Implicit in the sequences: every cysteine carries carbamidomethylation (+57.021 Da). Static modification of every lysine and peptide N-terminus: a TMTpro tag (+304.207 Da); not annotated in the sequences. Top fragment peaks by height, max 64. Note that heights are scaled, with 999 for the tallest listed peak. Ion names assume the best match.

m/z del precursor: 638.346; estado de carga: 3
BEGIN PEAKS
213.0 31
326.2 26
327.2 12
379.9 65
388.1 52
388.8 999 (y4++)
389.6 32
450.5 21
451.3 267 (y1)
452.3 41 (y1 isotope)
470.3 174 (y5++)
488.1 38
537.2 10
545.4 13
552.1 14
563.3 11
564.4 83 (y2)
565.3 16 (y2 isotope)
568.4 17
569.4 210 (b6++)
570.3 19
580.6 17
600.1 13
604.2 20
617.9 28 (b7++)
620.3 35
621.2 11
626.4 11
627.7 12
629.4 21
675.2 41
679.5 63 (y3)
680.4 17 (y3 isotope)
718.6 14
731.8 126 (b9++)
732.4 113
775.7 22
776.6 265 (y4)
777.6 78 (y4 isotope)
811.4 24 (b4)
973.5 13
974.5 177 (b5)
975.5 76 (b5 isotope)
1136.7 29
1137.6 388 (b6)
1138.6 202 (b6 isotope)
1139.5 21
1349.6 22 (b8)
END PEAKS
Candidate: IYDDYYPDLK
Estimated probability: 99%
Mods: only the fixed ones; Theoretical neutral mass: 1912.0115 Da; Bond coverage: 6 of 9; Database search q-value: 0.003; Protein match: Coxsackievirus and adenovirus receptor (CXADR, P78310); Position in protein: 79-88; Taxon: Homo sapiens; Order taken from the database: I1-D4

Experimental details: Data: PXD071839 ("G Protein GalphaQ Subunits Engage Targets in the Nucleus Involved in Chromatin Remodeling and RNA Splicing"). The sample material stems from Homo sapiens. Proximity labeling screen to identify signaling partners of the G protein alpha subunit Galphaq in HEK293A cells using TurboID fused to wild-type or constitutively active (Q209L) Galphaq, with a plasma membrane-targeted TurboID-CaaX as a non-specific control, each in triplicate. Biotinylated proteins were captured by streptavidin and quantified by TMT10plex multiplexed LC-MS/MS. The digestion used trypsin. Instrument = Orbitrap Fusion; fragmentation = CID. Fragment masses are of low resolution, good to about 0.5 m/z.